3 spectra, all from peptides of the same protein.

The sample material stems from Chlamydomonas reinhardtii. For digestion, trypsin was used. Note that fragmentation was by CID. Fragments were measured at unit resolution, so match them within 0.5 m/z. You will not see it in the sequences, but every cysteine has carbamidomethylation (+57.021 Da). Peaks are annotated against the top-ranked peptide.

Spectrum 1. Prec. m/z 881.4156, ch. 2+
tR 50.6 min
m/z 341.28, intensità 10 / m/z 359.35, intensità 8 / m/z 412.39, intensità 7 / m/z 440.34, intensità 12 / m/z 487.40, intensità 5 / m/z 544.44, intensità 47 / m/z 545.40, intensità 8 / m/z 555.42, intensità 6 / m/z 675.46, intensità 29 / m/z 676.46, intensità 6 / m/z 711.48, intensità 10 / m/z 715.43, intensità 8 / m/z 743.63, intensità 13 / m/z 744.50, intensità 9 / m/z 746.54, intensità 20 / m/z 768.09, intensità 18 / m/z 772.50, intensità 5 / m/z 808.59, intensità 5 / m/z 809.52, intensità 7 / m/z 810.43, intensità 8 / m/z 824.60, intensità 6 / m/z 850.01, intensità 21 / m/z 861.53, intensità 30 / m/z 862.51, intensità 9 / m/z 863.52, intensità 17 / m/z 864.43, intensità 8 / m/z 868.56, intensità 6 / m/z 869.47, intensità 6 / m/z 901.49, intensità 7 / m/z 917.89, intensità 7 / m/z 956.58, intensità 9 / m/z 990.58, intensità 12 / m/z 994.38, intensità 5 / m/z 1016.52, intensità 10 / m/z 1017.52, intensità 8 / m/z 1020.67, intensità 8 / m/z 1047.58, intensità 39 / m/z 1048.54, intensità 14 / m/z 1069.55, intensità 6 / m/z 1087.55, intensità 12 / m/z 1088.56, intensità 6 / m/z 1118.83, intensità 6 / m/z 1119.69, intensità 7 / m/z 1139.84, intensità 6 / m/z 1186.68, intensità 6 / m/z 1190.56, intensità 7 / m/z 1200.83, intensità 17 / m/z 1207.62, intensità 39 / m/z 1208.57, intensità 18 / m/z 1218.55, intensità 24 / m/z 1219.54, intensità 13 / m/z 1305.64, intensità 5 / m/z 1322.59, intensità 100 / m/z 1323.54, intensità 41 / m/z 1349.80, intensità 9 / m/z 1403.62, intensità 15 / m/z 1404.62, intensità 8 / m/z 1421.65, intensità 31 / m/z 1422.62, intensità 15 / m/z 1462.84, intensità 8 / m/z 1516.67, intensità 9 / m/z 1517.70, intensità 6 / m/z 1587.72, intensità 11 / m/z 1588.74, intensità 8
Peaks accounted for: 359.35: y3+, 487.40: y4+, 544.44: y5+, 675.46: y6+, 746.54: y7+, 861.53: y8+, 990.58: y9+, 1047.58: y10+, 1207.62: y11+, 1322.59: y12+, 1421.65: y13+, 711.48: y13++, 768.09: y14++, 824.60: y15++, 341.28: b4+, 440.34: b5+, 555.42: b6+, 715.43: b7+, 772.50: b8+, 901.49: b9+, 1016.52: b10+, 1087.55: b11+, 1218.55: b12+, 1403.62: b14+, 1516.67: b15+, 1587.72: b16+, 1305.64: y12-NH3+, 1069.55: b11-H2O+, 412.39: a5+, 545.40: y5+ iso1, 676.46: y6+ iso1, 862.51: y8+ iso1, 1017.52: b10+ iso1, 1048.54: y10+ iso1, 1088.56: b11+ iso1, 1208.57: y11+ iso1, 1219.54: b12+ iso1, 1323.54: y12+ iso1, 1422.62: y13+ iso1, 1588.74: b16+ iso1
Peptide call: GGLLVDCGEDAMGQLAR (99%)

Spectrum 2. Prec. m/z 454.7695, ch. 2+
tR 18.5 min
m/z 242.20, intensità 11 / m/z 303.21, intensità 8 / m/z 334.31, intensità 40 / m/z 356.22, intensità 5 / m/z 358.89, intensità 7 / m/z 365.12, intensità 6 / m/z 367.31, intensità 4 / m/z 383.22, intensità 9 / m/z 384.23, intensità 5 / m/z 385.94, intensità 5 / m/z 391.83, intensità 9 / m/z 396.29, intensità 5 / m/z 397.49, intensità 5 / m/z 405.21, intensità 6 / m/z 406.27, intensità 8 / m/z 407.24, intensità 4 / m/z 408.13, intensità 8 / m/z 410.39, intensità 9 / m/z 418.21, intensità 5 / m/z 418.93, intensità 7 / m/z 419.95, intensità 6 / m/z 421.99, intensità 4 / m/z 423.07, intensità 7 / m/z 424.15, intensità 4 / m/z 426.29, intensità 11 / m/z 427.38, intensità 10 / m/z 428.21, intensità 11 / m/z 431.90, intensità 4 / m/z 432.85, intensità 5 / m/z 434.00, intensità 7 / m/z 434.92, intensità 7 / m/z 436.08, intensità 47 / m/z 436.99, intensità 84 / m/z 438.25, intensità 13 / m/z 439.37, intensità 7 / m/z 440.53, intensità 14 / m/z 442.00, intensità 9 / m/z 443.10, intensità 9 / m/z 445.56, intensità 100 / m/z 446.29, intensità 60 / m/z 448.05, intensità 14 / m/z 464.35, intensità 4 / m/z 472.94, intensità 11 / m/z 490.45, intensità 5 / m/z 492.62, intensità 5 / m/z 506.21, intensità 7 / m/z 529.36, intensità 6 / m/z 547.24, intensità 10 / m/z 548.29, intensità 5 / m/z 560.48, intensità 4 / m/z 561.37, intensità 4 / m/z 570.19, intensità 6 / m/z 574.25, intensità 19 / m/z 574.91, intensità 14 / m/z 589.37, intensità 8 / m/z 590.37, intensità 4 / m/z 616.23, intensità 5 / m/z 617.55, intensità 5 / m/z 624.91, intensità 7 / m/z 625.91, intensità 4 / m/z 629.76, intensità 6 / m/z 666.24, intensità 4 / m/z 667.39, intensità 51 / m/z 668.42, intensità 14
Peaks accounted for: 303.21: y2+, 570.19: y5+, 667.39: y6+, 334.31: y6++, 242.20: b2+, 436.08: b4+, 418.21: b4-H2O+, 589.37: b6-NH3+, 445.56: prec-H2O++, 668.42: y6+ iso1
Peptide call: QLPPAVQR (90%)

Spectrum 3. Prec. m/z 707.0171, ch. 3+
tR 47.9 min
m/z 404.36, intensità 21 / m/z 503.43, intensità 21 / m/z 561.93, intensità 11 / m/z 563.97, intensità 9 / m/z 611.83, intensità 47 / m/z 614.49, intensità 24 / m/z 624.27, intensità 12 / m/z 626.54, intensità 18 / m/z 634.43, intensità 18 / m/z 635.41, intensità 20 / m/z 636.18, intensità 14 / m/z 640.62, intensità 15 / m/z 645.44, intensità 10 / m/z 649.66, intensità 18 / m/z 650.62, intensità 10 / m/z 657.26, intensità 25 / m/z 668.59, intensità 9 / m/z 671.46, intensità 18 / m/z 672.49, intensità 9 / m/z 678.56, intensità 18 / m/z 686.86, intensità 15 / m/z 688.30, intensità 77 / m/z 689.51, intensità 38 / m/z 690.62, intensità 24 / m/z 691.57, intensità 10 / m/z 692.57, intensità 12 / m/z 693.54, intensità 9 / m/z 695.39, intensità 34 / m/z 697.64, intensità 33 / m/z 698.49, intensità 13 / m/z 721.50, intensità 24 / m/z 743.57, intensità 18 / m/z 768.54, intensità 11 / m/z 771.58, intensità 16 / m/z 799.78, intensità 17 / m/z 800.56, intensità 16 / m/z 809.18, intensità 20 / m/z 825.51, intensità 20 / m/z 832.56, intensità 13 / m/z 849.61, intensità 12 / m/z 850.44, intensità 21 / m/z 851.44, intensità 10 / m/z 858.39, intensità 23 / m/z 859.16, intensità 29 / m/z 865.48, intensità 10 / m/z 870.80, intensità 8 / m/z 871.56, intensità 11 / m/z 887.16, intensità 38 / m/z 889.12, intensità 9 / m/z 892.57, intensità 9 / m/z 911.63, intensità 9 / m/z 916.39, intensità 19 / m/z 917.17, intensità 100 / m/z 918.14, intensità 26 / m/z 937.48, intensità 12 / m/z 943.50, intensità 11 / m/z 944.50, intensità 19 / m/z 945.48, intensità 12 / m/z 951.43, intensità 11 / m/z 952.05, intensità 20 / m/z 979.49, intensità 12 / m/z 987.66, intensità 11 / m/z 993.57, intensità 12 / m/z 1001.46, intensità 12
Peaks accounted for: 404.36: y4+, 503.43: y5+, 634.43: y6+, 721.50: y7+, 850.44: y8+, 979.49: y9+, 563.97: y10++, 614.49: y11++, 889.12: y16++, 688.30: y19+++, 692.57: b7+, 892.57: b9+, 993.57: b10+, 635.41: b12++, 743.57: b14++, 809.18: b15++, 887.16: b17++, 832.56: y15++ or y8-H2O+, 851.44: y8+ iso1
Peptide call: GATLLVHEATFEESMVGEAK (99%)

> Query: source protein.
ribonuclease Z (CHLRE_01g039900v5, A0A2K3E7B1).

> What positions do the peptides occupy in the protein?
GGLLVDCGEDAMGQLAR (650-666), QLPPAVQR (750-757), GATLLVHEATFEESMVGEAK (849-868).

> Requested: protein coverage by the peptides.
45 of its 956 residues (5%).